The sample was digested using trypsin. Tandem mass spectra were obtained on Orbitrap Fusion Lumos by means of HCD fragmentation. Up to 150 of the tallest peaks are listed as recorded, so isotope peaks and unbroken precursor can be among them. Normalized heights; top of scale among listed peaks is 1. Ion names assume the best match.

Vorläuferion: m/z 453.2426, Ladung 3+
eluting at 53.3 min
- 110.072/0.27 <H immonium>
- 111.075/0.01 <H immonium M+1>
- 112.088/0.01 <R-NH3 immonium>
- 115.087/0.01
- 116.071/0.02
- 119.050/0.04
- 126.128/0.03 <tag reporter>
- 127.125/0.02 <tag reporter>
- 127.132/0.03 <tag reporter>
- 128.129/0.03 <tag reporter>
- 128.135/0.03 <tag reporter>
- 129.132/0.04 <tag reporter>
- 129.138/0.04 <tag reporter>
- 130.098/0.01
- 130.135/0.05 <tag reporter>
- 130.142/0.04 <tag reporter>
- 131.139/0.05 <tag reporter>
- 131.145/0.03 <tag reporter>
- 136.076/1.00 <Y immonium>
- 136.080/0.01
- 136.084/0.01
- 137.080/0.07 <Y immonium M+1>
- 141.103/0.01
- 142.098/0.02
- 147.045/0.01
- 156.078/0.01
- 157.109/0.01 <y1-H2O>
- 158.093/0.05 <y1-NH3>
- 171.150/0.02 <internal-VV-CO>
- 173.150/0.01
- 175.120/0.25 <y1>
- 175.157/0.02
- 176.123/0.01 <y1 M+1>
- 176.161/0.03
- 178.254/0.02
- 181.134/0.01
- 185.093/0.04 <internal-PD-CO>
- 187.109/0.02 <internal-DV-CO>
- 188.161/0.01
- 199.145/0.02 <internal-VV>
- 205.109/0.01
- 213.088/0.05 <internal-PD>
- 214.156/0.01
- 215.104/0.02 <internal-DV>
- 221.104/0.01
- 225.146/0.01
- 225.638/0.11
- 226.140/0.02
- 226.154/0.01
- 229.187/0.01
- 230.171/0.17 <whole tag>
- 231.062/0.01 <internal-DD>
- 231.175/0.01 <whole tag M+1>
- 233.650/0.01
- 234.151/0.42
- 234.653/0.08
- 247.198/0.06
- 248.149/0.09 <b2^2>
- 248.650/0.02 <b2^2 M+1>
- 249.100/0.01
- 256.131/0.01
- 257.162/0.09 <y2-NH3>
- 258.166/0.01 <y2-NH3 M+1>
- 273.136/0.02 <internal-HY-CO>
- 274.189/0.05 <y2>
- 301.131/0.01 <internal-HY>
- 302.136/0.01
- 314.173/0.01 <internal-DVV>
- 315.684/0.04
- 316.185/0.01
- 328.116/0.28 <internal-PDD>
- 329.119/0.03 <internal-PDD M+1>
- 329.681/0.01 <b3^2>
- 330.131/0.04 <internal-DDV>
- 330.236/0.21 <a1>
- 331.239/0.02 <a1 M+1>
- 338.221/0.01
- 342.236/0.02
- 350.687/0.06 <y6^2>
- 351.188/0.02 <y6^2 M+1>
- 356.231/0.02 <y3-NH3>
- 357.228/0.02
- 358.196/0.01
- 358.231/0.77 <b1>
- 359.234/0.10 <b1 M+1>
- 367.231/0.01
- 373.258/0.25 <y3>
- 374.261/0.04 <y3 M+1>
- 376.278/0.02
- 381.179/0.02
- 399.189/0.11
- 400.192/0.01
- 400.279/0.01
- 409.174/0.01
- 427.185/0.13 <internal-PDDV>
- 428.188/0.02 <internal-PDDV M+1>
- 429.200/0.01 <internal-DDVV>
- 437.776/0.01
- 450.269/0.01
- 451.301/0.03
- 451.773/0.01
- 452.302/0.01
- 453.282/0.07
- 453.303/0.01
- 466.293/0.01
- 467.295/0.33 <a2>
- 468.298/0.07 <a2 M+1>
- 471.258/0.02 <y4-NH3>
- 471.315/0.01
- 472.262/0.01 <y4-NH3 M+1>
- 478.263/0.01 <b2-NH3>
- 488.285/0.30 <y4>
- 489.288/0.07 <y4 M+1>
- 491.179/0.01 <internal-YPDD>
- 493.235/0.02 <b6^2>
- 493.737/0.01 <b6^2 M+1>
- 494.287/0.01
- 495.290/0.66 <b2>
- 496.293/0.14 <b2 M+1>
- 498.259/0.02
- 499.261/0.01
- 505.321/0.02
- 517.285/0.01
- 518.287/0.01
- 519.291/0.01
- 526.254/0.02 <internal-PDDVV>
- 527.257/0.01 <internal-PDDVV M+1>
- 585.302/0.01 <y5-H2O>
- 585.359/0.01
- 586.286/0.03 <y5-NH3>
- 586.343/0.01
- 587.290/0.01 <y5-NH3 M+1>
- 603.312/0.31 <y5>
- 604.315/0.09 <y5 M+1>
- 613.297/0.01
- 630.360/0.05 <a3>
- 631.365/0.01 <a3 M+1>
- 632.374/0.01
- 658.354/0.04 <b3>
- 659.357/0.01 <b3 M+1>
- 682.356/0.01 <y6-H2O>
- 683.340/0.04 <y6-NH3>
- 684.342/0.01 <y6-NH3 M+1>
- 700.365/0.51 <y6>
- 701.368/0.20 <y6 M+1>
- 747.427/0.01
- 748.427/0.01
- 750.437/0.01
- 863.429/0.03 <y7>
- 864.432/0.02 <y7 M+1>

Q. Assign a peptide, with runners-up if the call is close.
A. (+229.16)-QHYPDDVVR (99%)

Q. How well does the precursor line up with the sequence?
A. m/z (calc) = 453.2402; error = +5.2 ppm.